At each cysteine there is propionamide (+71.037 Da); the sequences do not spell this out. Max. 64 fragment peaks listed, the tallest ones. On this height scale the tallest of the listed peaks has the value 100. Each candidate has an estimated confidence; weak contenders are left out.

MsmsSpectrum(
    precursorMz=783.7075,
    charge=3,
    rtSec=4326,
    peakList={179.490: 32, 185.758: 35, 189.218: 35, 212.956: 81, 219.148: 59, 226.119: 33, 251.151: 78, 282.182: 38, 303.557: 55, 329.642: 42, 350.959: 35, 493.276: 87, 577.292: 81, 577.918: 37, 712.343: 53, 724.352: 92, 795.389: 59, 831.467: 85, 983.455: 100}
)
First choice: HLIEPLQYDEQGMAFSTGQGK (90%)
Formula: C103H157N27O34S; Precursor mass error: -4.3 ppm; Protein: Small ribosomal subunit protein uS9m (MRPS9, Q58DQ5); Protein positions: 255-275; Protein's organism: Bos taurus; Order taken from the database: H1-L2, I3-E4, P5-Q7, Y8-Q11, S16-K21
What each peak is:
y10	983.455
y7	724.352
b4	493.276
b7	831.467
y6	577.292
b2	251.151
y8	795.389
b12²⁺	712.343

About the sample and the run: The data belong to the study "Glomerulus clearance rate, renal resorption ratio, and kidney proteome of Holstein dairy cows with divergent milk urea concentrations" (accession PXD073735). Source species: Bos taurus. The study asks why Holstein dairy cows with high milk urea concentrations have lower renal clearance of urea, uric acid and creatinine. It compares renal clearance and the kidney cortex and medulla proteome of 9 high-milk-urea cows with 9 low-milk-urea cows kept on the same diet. Conditions of this sample: strain: German Holstein; material: kidney cortex and medulla; medium: total mixed ration, 15% crude protein. Enzymatic digestion was performed using trypsin. Mass spectrometer used: Q Exactive HF.